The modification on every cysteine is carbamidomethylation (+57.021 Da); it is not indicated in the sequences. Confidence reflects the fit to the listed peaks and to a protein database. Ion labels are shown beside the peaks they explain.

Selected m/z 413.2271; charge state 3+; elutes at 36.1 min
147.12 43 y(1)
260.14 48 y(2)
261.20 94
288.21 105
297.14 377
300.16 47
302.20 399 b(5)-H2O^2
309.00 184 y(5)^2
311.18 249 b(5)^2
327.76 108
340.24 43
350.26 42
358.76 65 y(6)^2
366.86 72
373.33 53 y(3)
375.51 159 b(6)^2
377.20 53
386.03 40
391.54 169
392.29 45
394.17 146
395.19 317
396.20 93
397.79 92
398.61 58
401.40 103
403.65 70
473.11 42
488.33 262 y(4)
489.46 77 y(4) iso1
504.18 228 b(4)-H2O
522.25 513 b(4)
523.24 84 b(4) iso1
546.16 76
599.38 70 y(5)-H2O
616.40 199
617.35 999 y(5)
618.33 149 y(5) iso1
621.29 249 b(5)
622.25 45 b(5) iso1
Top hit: KYETVQ[Deamidated]DILK (0.98)
Molecular formula: C56H92N12O19 | Monoisotopic mass: 1236.6602 Da | Precursor error: -0.6 ppm | Intensity explained: 62% | Backbone bonds with an ion: 6 of 9 | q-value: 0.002 | From protein: DNA topoisomerase 2-beta (TOP2B, Q02880) | Residues: 1032-1041 | Precursor neutral mass: 1236.659 Da

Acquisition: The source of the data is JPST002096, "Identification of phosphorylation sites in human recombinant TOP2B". The sample comes from Homo sapiens. Conditions of this sample: strain: HEK293 (protein source); material: recombinant deubiquitinated TOP2B protein, gel band; treatment: ERK2 kinase; method: nano C18 LC-MS/MS, LTQ-Orbitrap Velos Pro, CID top-10. Enzyme: trypsin. Frag. method: CID. MS2 resolution: low (0.5 m/z tolerance).